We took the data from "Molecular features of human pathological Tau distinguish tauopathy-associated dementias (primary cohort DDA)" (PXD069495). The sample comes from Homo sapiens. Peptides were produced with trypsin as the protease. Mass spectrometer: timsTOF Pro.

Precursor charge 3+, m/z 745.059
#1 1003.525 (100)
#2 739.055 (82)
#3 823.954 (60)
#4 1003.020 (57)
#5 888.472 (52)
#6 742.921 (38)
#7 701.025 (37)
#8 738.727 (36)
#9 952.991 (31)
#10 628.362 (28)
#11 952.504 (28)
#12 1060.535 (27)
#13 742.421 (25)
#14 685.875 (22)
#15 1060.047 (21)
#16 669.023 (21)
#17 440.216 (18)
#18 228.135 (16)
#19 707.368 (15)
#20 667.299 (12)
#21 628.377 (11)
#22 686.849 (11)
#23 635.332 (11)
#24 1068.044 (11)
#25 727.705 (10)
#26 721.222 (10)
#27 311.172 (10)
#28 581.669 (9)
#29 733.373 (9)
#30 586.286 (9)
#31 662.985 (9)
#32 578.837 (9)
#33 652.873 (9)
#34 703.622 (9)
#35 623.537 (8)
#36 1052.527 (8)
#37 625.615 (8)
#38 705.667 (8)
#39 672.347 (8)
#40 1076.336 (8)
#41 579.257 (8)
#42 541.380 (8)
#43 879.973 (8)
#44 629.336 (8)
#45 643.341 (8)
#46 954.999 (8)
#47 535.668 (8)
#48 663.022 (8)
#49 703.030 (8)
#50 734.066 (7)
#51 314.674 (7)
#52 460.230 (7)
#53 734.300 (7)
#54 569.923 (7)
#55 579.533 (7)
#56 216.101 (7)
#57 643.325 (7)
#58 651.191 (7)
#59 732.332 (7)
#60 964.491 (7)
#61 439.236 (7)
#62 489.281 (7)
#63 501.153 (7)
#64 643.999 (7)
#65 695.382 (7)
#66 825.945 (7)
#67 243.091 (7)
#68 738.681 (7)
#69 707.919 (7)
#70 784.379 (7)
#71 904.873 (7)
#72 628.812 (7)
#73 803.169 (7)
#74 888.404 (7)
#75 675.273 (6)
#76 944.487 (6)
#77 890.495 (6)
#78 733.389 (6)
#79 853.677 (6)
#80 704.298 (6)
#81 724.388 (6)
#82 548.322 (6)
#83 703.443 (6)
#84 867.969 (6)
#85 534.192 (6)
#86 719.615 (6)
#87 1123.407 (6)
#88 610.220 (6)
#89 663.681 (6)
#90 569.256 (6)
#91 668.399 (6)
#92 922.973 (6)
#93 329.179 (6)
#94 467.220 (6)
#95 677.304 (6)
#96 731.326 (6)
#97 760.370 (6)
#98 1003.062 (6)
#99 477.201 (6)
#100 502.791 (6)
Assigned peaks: 733.389 (y7), 578.837 (y11²⁺), 628.362 (y12²⁺), 685.875 (y13²⁺), 742.421 (y14²⁺), 823.954 (y15²⁺), 888.472 (y16²⁺), 952.504 (y17²⁺), 635.332 (y17³⁺), 1003.020 (y18²⁺), 669.023 (y18³⁺), 1060.047 (y19²⁺), 228.135 (b2), 329.179 (b3), 586.286 (b5), 879.973 (y16-NH3²⁺), 311.172 (b3-H2O), 439.236 (b4-H2O), 440.216 (b4-NH3), 569.256 (b5-NH3), 731.326 (b6-H2O), 732.332 (b6-NH3), 738.727 (prec-H2O³⁺), 739.055 (prec-NH3³⁺), 742.921 (y14²⁺+i), 1003.525 (y18²⁺+i)
Top hit: INTQEYLDVLGRPMVLAGDK selected as M+1 - probable; INTQ[Deamidated]EYLDVLGRPMVLAGDK - outside chance
The extra dalton could be deamidation or an isotope peak.
Theoretical neutral mass: 2231.1620 Da
Explained intensity: 52%
Cleavages seen: 10 of 19
Protein: Voltage-dependent calcium channel subunit alpha-2/delta-1 (CACNA2D1, P54289)
Protein's organism: Homo sapiens
Observed mass: 2232.155 Da (M+1 peak)